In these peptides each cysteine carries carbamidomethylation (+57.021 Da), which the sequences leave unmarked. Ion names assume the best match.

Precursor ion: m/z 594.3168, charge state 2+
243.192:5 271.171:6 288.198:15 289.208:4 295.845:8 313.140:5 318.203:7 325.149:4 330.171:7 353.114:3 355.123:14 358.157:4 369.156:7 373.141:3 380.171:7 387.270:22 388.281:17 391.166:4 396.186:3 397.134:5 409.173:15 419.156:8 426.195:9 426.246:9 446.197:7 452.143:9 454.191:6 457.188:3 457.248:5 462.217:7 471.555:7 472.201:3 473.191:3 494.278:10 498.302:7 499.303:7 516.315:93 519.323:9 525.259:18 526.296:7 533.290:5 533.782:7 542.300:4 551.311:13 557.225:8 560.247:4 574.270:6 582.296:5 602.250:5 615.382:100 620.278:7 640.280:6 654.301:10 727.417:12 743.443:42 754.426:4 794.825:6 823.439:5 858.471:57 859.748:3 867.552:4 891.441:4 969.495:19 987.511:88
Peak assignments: 288.198 = y2 +LR, 387.270 = y3 +V, 516.315 = y4 +E, 615.382 = y5 +V, 743.443 = y6 +Q, 858.471 = y7 +D, 987.511 = y8 +E, 330.171 = b3 +SLE, 498.302 = y4-H2O, 969.495 = y8-H2O, 654.301 = b6-H2O, 472.201 = internal EDQV
Possible identities: {"SLEDQVEVLR": "very high, 99%"}
Modifications: none; Backbone bonds with an ion: 7 of 9; Measured neutral mass: 1186.619 Da; Residues the ladder does not order: S1-L2, L9-R10

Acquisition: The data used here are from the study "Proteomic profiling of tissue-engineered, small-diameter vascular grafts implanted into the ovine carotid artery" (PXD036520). Taxon: Ovis aries. enzyme=trypsin. Instrument of acquisition: timsTOF Pro.